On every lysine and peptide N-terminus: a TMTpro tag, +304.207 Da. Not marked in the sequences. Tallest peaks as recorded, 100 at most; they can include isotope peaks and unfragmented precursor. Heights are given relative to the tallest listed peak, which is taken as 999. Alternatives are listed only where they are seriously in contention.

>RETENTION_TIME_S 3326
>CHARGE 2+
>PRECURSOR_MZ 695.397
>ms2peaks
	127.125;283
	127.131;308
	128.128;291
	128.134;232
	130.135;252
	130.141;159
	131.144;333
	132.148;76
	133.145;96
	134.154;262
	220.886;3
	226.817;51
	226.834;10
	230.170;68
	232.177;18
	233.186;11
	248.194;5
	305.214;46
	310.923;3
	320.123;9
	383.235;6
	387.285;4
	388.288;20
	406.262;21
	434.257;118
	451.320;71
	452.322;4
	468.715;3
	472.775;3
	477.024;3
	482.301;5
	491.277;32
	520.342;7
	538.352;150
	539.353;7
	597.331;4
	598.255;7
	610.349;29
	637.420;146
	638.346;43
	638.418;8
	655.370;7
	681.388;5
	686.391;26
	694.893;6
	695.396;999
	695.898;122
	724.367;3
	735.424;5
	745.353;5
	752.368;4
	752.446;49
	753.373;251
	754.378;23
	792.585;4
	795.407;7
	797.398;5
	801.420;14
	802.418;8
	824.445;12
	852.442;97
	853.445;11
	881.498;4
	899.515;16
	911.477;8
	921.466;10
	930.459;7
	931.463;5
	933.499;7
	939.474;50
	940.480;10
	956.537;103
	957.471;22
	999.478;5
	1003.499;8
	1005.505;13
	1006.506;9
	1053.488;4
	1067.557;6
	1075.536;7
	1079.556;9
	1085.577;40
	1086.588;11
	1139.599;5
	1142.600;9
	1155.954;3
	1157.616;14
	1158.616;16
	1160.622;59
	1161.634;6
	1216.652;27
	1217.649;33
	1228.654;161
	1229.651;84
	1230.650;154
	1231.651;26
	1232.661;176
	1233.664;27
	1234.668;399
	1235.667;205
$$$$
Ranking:
1. EGFDVSK (confident)
PTMs: only the fixed ones
Elemental formula: C50[13C]14H102N10[15N]4O19
Theoretical neutral mass: 1388.7797 Da
Matched intensity: 72%
Bonds covered: 6 of 6
Neutral mass: 1388.779 Da
Ion assignments: 695.40 = precursor++, 131.14 = reporter ion, 127.13 = reporter ion, 128.13 = reporter ion, 127.13 = reporter ion, 134.15 = reporter ion, 130.14 = reporter ion, 753.37 = b4+, 128.13 = reporter ion, 130.14 = reporter ion, 538.35 = y2+, 637.42 = y3+, 695.90 = precursor++ iso1, 434.26 = b1+, 956.54 = y6+, 852.44 = b5+, 133.15 = reporter ion, 132.15 = reporter ion, 451.32 = y1+, 939.47 = b6+, 752.45 = y4+, 305.21 = whole tag, 638.35 = b3+, 491.28 = b2+, 610.35 = a3+, 686.39 = precursor-H2O++, 754.38 = b4+ iso1, 406.26 = a1+, 899.52 = y5+, 824.45 = a5+, 853.45 = b5+ iso1, 921.47 = b6-H2O+, 940.48 = b6+ iso1, 320.12 = internal GFD, 911.48 = a6+, 638.42 = y3+ iso1, 520.34 = y2-H2O+, 539.35 = y2+ iso1, 735.42 = y4-NH3+, 452.32 = y1+ iso1, 881.50 = y5-H2O+

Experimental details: The sample was digested using trypsin. Data acquired on Orbitrap Fusion Lumos.